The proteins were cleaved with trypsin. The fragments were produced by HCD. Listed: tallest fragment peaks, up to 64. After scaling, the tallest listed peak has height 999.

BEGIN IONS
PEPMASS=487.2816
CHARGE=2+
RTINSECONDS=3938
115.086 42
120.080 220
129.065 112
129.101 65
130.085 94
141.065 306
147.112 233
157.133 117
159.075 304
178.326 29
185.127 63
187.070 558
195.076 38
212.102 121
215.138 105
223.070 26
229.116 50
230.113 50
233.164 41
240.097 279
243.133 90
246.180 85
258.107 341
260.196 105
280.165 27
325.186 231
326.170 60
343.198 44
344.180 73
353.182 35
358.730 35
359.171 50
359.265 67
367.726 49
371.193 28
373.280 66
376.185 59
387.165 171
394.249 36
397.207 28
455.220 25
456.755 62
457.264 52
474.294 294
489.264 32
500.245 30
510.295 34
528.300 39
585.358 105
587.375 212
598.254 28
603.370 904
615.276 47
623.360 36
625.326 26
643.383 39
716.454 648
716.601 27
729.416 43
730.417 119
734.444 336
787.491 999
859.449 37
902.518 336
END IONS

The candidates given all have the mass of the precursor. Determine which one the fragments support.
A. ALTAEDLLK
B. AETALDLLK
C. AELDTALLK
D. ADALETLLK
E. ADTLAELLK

Answer: D

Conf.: 99%
Identified fragments:
- y1-H2O, 129.101
- y1-NH3, 130.085
- y1, 147.112
- internal AL-CO, 157.133
- a2, 159.075
- internal AL, 185.127
- b2, 187.070
- internal TL, 215.138
- a3, 230.113
- b3-H2O, 240.097
- internal LE, 243.133
- b3, 258.107
- y2, 260.196
- internal LET-H2O, 326.170
- a4, 343.198
- internal LET, 344.180
- b4-H2O, 353.182
- y6^2, 358.730
- b4, 371.193
- y3, 373.280
- y7^2, 394.249
- internal LETL, 457.264
- y5-H2O, 585.358
- y5, 603.370
- y6, 716.454
- y7, 787.491
- y8, 902.518